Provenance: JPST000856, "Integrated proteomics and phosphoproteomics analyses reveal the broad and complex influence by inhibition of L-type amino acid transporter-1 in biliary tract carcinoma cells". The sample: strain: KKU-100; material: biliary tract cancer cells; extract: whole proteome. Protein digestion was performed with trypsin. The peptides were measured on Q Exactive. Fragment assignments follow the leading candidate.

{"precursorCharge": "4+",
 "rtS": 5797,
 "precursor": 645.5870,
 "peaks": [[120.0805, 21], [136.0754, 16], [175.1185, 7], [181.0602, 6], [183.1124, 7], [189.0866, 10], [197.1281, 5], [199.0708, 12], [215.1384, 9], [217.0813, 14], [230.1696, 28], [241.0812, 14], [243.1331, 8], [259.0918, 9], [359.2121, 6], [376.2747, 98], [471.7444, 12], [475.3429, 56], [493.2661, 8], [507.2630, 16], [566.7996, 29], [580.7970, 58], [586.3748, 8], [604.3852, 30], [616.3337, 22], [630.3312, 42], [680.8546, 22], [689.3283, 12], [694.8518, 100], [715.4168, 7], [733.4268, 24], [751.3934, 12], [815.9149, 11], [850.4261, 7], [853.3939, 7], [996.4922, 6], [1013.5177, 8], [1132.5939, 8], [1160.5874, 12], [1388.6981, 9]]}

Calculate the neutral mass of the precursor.
2578.319 Da, calculated as (m/z − 1.00728) × 4.

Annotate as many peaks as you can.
{"y1 +K[+229.1629]": 376.2747, "y2 +V": 475.3429, "y3 +E": 604.3852, "y4 +E": 733.4268, "b1 +[+229.1629]-E": 359.2121, "b7++": 471.7444, "b8 +A": 1013.5177, "b8++": 507.2630, "b9 +F": 1160.5874, "b9++": 580.7970, "b10++ +V": 630.3312, "b11 +E": 1388.6981, "b11++": 694.8518, "b12++ +L": 751.3934, "b13++ +E": 815.9149, "y3-H2O": 586.3748, "y4-H2O": 715.4168, "b8-NH3": 996.4922, "b14-H2O++": 850.4261, "a9": 1132.5939, "ES-CO internal": 189.0866, "ES-H2O internal": 199.0708, "EL-CO internal": 215.1384, "ES internal": 217.0813, "EE-H2O internal": 241.0812, "EL internal": 243.1331, "EE internal": 259.0918, "immonium F": 120.0805, "tag ion": 230.1696}

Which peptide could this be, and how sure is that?
[+229.1629]-EGRPSGEAFVELESEEEVK[+229.1629] (confidence 99%)